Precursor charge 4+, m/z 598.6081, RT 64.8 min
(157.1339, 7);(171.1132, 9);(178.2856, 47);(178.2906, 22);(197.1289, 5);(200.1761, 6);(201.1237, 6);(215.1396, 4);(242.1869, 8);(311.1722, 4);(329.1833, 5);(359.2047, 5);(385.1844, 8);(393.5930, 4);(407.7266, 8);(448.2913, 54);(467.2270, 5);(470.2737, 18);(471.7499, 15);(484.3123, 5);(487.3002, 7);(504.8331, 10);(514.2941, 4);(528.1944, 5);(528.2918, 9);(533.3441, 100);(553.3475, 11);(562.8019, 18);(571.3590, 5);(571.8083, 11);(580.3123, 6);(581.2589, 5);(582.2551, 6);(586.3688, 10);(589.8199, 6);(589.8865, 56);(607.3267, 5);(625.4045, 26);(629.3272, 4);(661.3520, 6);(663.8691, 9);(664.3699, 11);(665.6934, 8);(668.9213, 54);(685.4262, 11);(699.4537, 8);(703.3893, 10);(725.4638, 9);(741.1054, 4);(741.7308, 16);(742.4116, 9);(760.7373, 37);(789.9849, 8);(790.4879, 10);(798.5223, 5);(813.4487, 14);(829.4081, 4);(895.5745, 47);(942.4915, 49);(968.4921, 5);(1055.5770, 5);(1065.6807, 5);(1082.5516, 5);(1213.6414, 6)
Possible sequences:
#1 GLSDKQLAEISALGLPVIVKPSR 0.99
Modified residues: none | Molecular formula: C107H187N29O32 | Theoretical neutral mass: 2390.3897 Da | Error: +5.7 ppm | Matched intensity: 70% | Bonds covered: 16 of 22 | Organism: Escherichia coli | Neutral mass: 2390.403 Da
Peak identities: b2 171.1132, internal-PV 197.1289, internal-LS 201.1237, internal-SALG 329.1833, y3 359.2047, y11^3 393.5930, y8^2 448.2913, y4-NH3 470.2737, b9^2 471.7499, y4 487.3002, y9^2 504.8331, b10^2 528.2918, y10^2 533.3441, b11-H2O^2 562.8019, b11^2 571.8083, y5 586.3688, y11^2 589.8865, b12^2 607.3267, y12^2 625.4045, b6 629.3272, b13^2 663.8691, b13^2 13C 664.3699, y13^2 668.9213, y6 699.4537, y14^2 725.4638, y21^3 741.1054, b7 742.4116, y15^2 789.9849, y15^2 13C 790.4879, y7 798.5223, b8 813.4487, y8 895.5745, b9 942.4915, b10 1055.5770, y10 1065.6807, b12 1213.6414

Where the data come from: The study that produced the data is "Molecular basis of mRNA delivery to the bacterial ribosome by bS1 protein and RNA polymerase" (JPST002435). Sampled organism(s): Escherichia coli. Sample details: fraction: peptide SEC fraction 7. The peptides result from digestion with trypsin. Acquisition details: instrument Orbitrap Fusion Lumos, fragmentation HCD.